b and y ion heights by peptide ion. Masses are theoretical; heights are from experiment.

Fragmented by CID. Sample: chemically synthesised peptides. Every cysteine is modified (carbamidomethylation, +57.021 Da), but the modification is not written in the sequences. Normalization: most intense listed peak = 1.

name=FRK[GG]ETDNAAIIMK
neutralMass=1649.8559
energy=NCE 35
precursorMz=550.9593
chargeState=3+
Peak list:
(273.661, 0.02) = b3++
(278.153, 0.17) = y2
(288.183, 0.03) = y5++
(304.177, 0.09) = b2
(323.701, 0.02) = y6++
(338.182, 0.08) = b4++
(380.723, 0.14) = y7++
(388.706, 0.23) = b5++
(391.237, 0.24) = y3
(438.236, 0.11) = y8++
(446.220, 0.50) = b6++
(488.760, 0.11) = y9++
(503.241, 0.26) = b7++
(504.321, 0.45) = y4
(538.760, 0.54) = b8++
(546.315, 0.01) = b3
(574.278, 0.24) = b9++
(575.359, 1.00) = y5
(630.820, 0.19) = b10++
(646.396, 0.51) = y6
(674.350, 0.08) = y11++
(675.357, 0.19) = b4
(687.362, 0.31) = b11++
(752.882, 0.13) = b12++
(760.439, 0.53) = y7
(776.405, 0.11) = b5
(875.466, 0.15) = y8
(891.432, 0.11) = b6
(976.513, 0.05) = y9
(1147.549, 0.01) = b9

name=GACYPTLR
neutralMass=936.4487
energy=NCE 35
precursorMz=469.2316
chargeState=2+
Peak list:
(175.119, 0.01) = y1
(289.096, 0.29) = b3
(389.251, 0.02) = y3
(405.202, 1.00) = y6++
(440.721, 0.02) = y7++
(452.160, 0.21) = b4
(486.303, 0.58) = y4
(549.213, 0.01) = b5
(649.367, 0.55) = y5
(650.260, 0.12) = b6
(763.344, 0.02) = b7
(809.397, 0.08) = y6

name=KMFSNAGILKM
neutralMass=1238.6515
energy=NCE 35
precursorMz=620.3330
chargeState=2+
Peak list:
(260.143, 0.04) = b2
(278.153, 0.19) = y2
(368.676, 0.01) = b7++
(391.237, 0.12) = y3
(407.211, 0.04) = b3
(425.218, 0.02) = b8++
(481.760, 0.03) = b9++
(494.243, 0.02) = b4
(504.321, 0.06) = y4
(545.807, 0.05) = b10++
(556.286, 0.19) = y10++
(561.343, 0.08) = y5
(608.286, 0.03) = b5
(632.380, 0.04) = y6
(679.323, 0.05) = b6
(736.345, 0.07) = b7
(746.423, 0.05) = y7
(833.455, 0.18) = y8
(849.429, 0.49) = b8
(962.513, 1.00) = b9
(980.523, 0.45) = y9
(1090.608, 0.05) = b10
(1111.564, 0.44) = y10

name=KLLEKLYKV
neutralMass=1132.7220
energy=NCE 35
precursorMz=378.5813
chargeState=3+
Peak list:
(118.086, 0.02) = y1
(242.186, 0.01) = b2
(246.181, 0.05) = y2
(261.668, 0.33) = y4++
(325.715, 0.13) = y5++
(355.270, 0.06) = b3
(363.250, 0.08) = b6++
(390.237, 0.01) = y6++
(409.245, 0.23) = y3
(444.781, 0.02) = b7++
(446.779, 0.43) = y7++
(484.313, 0.06) = b4
(503.321, 1.00) = y8++
(522.329, 0.17) = y4
(612.408, 0.07) = b5
(650.424, 0.02) = y5
(779.466, 0.03) = y6
(888.555, 0.02) = b7